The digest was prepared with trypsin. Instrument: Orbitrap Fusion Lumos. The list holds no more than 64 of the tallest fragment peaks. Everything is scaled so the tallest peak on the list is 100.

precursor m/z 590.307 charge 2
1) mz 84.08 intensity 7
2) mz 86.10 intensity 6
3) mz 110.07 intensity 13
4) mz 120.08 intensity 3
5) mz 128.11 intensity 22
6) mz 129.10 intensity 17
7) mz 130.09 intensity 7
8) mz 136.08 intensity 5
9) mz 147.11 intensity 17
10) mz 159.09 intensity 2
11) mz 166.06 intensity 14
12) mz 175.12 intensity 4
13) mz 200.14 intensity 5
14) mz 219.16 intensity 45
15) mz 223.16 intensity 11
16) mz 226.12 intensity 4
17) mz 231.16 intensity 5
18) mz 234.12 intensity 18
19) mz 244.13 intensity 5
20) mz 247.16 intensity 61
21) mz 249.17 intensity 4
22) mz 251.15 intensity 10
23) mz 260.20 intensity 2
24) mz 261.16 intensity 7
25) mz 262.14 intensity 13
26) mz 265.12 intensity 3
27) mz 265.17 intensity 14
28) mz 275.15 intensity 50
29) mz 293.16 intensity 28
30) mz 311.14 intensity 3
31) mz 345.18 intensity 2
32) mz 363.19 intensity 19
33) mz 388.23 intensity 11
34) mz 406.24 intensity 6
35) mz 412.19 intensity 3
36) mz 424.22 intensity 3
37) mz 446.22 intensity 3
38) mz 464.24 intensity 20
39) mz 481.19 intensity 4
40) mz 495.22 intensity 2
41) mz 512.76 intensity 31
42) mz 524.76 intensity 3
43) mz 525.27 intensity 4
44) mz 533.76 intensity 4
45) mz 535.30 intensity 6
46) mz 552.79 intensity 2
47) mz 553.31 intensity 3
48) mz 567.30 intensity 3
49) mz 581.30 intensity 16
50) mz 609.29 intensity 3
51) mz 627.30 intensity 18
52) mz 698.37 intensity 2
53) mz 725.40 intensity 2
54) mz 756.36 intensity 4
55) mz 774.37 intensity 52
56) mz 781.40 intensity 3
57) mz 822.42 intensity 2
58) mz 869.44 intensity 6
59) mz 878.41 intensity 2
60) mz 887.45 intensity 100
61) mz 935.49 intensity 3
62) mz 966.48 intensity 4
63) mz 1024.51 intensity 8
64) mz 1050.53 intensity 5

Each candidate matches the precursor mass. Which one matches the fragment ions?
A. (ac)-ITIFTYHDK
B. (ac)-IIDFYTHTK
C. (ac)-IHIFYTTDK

C

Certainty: probable
Peak annotations: 147.11 y1; 262.14 y2; 363.19 y3; 464.24 y4; 627.30 y5; 774.37 y6; 887.45 y7; 1024.51 y8; 512.76 y8^2; 293.16 b2; 406.24 b3; 553.31 b4; 129.10 y1-H2O; 130.09 y1-NH3; 244.13 y2-H2O; 345.18 y3-H2O; 446.22 y4-H2O; 609.29 y5-H2O; 756.36 y6-H2O; 869.44 y7-H2O; 275.15 b2-H2O; 388.23 b3-H2O; 535.30 b4-H2O; 698.37 b5-H2O; 128.11 a1; 265.17 a2; 581.30 precursor-H2O^2; 223.16 internal HI-CO; 251.15 internal HI; 261.16 internal IF; 265.12 internal YT; 311.14 internal FY; 412.19 internal FYT; 424.22 internal IFY; 481.19 internal YTTD; 525.27 internal IFYT; 84.08 imm. K-NH3; 86.10 imm. L/I; 110.07 imm. H; 120.08 imm. F; 136.08 imm. Y